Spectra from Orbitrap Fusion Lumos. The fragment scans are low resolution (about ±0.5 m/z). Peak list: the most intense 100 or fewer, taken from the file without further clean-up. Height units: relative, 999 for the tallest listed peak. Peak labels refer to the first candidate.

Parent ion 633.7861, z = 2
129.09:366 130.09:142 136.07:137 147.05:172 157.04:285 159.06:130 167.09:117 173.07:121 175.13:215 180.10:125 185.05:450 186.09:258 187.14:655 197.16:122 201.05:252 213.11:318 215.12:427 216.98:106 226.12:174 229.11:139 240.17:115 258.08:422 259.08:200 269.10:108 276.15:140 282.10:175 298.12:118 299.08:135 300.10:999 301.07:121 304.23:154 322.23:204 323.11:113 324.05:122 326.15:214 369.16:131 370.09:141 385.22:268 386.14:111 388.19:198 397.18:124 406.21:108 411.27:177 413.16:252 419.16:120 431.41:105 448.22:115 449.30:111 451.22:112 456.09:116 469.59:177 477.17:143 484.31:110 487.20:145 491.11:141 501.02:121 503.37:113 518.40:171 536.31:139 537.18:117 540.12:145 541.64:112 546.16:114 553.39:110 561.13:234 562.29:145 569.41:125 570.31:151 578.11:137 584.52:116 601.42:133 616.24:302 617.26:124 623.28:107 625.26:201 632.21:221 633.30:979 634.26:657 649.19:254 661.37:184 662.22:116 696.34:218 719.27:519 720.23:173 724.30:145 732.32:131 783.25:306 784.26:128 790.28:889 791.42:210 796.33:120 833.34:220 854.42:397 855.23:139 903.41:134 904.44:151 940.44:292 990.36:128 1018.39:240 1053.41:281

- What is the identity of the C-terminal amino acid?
  It is arginine (R).

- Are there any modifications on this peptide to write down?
  Yes - oxidation on M11.

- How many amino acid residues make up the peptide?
  The peptide has 12 residues.

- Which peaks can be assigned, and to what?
  175.13 y1 +R; 322.23 y2 +M[Oxidation]; 625.26 y5 +STD; 696.34 y6 +A; 783.25 y7 +S; 854.42 y8 +A; 185.05 b2 +SP; 300.10 b3 +D; 413.16 b4 +I; 167.09 b2-H2O; 282.10 b3-H2O; 385.22 a4; 157.04 a2 or y1-H2O; 484.31 b5 or y9²⁺; 784.26 y7 M+1; 855.23 y8 M+1

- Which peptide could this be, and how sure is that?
  SPDIASASTDM[Oxidation]R
Assignment confidence: 0.99

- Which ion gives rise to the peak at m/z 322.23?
  m/z 322.23 is identified as y2, representing the last 2 residues (MR), charge 1+.

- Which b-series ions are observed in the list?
  b2, b3 and b4.